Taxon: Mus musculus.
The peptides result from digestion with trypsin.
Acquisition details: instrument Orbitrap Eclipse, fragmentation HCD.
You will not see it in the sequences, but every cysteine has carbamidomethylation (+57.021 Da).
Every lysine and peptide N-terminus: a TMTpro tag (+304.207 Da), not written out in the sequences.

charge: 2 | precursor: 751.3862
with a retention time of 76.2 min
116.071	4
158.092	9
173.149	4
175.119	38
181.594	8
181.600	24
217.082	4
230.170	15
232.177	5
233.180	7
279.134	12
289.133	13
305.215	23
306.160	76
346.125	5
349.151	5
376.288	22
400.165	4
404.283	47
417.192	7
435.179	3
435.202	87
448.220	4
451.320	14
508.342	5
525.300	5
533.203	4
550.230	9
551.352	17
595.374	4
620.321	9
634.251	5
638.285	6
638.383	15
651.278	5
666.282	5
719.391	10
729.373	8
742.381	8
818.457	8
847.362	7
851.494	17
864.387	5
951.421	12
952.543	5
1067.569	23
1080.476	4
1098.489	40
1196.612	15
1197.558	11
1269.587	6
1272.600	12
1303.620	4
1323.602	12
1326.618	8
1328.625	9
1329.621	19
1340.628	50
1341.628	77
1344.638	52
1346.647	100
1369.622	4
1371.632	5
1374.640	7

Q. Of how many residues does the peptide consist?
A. Number of residues: 10.

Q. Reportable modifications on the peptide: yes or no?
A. No.

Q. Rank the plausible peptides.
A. VFSNVTDEMR
Probability correct: 0.99

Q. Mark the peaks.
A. 175.119: y1 +R; 306.160: y2 +M; 435.202: y3 +E; 550.230: y4 +D; 651.278: y5 +T; 864.387: y7 +NV; 951.421: y8 +S; 1098.489: y9 +F; 404.283: b1 +V; 551.352: b2 +F; 638.383: b3 +S; 851.494: b5 +NV; 952.543: b6 +T; 1067.569: b7 +D; 1196.612: b8 +E; 158.092: y1-NH3; 289.133: y2-NH3; 417.192: y3-H2O; 533.203: y4-NH3; 634.251: y5-NH3; 847.362: y7-NH3; 1080.476: y9-H2O; 376.288: a1; 742.381: prec-H2O++; 217.082: internal-TD; 346.125: internal-TDE; 349.151: internal-FSN; 448.220: internal-FSNV; 305.215: whole tag

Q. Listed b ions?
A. b1, b2, b3, b5, b6, b7 and b8.

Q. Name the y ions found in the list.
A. y1, y2, y3, y4, y5, y7, y8 and y9.

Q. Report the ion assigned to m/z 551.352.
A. Peak at m/z 551.352, assigned b2: the first 2 residues (VF), charge 1+.

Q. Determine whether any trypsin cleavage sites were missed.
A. No site was missed.